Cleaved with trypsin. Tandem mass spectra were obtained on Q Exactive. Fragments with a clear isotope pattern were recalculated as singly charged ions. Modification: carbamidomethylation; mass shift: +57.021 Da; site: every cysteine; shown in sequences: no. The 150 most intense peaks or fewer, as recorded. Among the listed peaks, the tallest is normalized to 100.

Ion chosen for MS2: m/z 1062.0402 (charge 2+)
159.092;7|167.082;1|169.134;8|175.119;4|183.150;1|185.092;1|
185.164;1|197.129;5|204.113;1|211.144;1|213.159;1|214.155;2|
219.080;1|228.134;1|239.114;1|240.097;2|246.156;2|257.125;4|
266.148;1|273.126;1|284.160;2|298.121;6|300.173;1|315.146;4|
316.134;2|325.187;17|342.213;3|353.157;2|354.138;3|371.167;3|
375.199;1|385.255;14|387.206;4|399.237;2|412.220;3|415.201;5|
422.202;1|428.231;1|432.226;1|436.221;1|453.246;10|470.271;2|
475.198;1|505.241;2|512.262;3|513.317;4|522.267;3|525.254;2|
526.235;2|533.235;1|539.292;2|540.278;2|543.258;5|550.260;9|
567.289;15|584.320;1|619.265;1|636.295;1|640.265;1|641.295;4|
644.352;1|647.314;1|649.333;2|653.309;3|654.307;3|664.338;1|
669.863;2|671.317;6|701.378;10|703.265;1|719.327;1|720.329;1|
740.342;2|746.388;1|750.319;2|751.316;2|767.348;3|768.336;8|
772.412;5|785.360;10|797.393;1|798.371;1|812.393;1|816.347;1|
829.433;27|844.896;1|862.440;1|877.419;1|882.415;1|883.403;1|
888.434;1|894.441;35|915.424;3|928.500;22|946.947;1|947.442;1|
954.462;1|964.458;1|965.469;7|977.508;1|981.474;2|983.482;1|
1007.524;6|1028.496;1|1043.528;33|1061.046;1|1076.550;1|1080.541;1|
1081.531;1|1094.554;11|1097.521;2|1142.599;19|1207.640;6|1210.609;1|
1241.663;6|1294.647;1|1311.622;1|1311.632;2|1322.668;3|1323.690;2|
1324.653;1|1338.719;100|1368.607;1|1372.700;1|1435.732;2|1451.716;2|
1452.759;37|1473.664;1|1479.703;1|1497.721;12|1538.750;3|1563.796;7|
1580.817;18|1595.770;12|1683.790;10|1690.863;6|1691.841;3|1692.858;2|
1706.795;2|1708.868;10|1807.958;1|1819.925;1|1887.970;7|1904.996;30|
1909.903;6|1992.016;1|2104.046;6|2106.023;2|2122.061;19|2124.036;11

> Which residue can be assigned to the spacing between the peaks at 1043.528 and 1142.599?
The difference is 99.071, which corresponds to valine (V), residue mass 99.068.

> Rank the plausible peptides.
{"MSPVQQNPVVDVGAGMQPLR": 0.99}

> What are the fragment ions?
mz,ion
1338.72,y13
1452.76,y14
1043.53,y10
1905.00,y18
829.43,y8
928.50,y9
1142.60,y11
1580.82,y15
325.19,int PVQ
567.29,int PVQQN
385.26,y3
453.25,int PVQQ
785.36,b7
1708.87,y16
701.38,y6
169.13,int PV-28
768.34,b7-17
1563.80,y15-17
1887.97,y18-17
671.32,b6
1690.86,y16-18
1241.66,y12
298.12,b3-18
772.41,y7
197.13,int PV
415.20,b4
543.26,b5
175.12,y1
513.32,y4
257.13,int QQ
387.21,a4
371.17,int QQN
412.22,int SPVQ
653.31,b6-18
1691.84,y16-17
522.27,y10(2+)
767.35,b7-18
669.86,y13(2+)
981.47,b9
1692.86,y16-17 13C
1435.73,y14-17
284.16,int SPV
316.13,b3
526.24,b5-17
644.35,y5
1807.96,y17
1080.54,b10
1294.65,b12
1992.02,y19
882.42,b8
167.08,int SP-18
664.34,int PVQQNP
219.08,b2
185.09,int SP
266.15,int SPV-18
228.13,int VQ
964.46,b9-17
183.15,int PL-28
211.14,int PL

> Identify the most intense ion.
You are looking at y13 at m/z 1338.719, which corresponds to the last 13 residues (PVVDVGAGMQPLR), charge 1+.